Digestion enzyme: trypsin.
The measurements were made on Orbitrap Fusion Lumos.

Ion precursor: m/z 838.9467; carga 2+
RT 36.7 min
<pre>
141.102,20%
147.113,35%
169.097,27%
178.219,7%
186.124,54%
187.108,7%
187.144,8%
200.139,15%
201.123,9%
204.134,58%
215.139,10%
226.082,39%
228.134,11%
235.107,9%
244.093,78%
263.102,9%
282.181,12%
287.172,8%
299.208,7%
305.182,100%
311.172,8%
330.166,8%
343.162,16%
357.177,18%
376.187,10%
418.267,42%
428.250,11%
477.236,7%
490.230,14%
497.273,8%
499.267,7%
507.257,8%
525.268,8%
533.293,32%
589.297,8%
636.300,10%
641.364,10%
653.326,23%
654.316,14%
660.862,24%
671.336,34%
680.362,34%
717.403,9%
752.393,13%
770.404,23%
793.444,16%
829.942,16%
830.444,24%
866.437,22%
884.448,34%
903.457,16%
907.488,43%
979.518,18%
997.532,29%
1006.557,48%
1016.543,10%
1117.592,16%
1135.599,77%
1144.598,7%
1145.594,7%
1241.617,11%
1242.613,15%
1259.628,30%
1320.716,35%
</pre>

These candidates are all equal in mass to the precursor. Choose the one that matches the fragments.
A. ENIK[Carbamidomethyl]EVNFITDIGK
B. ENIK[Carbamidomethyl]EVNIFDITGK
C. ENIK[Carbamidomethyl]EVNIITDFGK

B; ENIK[Carbamidomethyl]EVNIFDITGK. How many b and y ions match? 16 for A, 22 for B and 17 for C.

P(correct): 90%
Fragment ions: y1 at 147.11; y2-H2O at 186.12; y2-NH3 at 187.11; internal-IT-CO at 187.14; internal-NI-CO at 200.14; y2 at 204.13; internal-IT at 215.14; b2-H2O at 226.08; internal-NI at 228.13; internal-FD-CO at 235.11; b2 at 244.09; internal-FD at 263.10; y3-H2O at 287.17; internal-IK[Carbamidomethyl] at 299.21; y3 at 305.18; internal-DIT at 330.17; internal-EVN at 343.16; b3 at 357.18; internal-IFD at 376.19; y4 at 418.27; internal-IK[Carbamidomethyl]E at 428.25; internal-FDIT at 477.24; internal-NIFD at 490.23; b8++ at 499.27; b4-NH3 at 525.27; y5 at 533.29; b5-H2O at 653.33; y11++ at 660.86; b5 at 671.34; y6 at 680.36; y12++ at 717.40; b6-H2O at 752.39; b6 at 770.40; y7 at 793.44; precursor-H2O++ at 829.94; precursor-H2O++ iso1 at 830.44; b7-H2O at 866.44; b7 at 884.45; y8 at 907.49; b8-H2O at 979.52; b8 at 997.53; y9 at 1006.56; y10-H2O at 1117.59; y10 at 1135.60; b9 at 1144.60; b9 iso1 at 1145.59; b10-H2O at 1241.62; b10-H2O iso1 at 1242.61; b10 at 1259.63; y11 at 1320.72